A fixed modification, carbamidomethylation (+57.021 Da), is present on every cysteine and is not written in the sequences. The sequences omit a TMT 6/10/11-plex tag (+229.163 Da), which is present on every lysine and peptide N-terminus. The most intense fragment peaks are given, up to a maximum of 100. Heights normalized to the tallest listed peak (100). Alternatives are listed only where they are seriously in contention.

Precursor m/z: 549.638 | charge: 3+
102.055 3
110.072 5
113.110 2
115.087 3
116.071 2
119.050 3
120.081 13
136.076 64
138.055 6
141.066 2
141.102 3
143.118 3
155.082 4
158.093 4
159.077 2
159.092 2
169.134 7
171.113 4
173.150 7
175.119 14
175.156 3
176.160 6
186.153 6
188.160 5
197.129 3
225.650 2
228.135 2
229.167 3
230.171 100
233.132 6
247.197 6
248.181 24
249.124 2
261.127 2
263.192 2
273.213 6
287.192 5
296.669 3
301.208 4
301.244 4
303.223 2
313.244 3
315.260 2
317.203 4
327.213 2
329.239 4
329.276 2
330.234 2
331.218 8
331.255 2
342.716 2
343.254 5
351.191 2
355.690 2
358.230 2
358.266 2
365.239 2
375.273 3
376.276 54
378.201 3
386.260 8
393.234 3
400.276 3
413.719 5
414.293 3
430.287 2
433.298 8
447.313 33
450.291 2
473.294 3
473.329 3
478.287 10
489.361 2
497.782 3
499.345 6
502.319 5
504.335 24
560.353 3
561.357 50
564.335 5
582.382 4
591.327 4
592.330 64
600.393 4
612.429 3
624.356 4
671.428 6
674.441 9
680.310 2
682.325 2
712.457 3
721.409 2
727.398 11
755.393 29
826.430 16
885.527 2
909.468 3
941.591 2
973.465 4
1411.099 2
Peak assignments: y1 = 376.276, y2 = 447.313, y3 = 504.335, y4 = 561.357, y5 = 674.441, b1 = 331.218, b2 = 478.287, b3 = 592.330, b4 = 755.393, b5 = 826.430, b6 = 973.465, y1-H2O = 358.266, y2-NH3 = 430.287, b6-CH4SO = 909.468, a1 = 303.223, a2 = 450.291, a3 = 564.335, a4 = 727.398, int. IG-CO = 143.118, int. IG = 171.113, int. IGG = 228.135, int. M[Oxidation]I-CO = 233.132, int. M[Oxidation]I = 261.127, F immonium = 120.081, Y immonium = 136.076, intact tag = 230.171
Assignment: TFNYAM[Oxidation]IGGAK - very high
Modified residues: oxidation on M6; Elemental formula: C69[13C]8H121N15[15N]2O20S; Theoretical neutral mass: 1645.8904 Da; Bond coverage: 10 of 10; Observed mass: 1645.892 Da; Order taken from the database: none

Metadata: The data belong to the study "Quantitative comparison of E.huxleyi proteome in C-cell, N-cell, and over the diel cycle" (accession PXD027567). In terms of species, the sample is from Emiliania huxleyi. Protein digestion was performed with trypsin. Note that the data were acquired on Q Exactive HF with HCD fragmentation.